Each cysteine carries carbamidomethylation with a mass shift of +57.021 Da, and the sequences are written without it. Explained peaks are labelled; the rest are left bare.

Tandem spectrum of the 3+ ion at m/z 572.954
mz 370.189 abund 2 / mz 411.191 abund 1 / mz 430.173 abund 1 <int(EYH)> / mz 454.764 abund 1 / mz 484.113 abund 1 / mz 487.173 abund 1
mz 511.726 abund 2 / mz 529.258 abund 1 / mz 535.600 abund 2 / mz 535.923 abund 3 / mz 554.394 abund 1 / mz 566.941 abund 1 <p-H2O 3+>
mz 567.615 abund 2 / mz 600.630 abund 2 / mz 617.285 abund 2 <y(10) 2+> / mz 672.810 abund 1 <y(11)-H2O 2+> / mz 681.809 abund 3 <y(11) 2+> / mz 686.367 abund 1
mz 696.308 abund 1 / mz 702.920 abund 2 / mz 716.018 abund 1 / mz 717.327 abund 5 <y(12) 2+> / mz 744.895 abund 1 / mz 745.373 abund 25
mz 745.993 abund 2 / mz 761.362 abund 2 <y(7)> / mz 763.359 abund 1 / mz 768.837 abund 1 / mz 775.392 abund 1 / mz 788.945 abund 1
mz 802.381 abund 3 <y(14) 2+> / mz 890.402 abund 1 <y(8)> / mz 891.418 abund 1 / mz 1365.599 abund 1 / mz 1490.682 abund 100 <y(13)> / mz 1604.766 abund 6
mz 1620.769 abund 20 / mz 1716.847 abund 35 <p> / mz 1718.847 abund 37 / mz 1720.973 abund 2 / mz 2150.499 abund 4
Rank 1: LLGAEEK[+86.0368]EYHAEGGK
Match confidence: 80%
Runners-up: LLGAEEKEYHAEGGK[+86.0368] (5%)
The peaks do not settle the modification site.
Measured neutral mass: 1715.840 Da

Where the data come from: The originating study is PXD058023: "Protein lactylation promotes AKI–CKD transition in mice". The origin of the sample is Mus musculus. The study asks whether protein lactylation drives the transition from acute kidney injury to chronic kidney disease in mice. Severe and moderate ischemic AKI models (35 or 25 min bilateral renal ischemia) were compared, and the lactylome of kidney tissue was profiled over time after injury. The sample: material: kidney. Enzymatic digestion was performed using trypsin. Instrument for these spectra: timsTOF Pro. Multiply charged fragments may be listed at their singly charged m/z, since the data were charge-deconvoluted.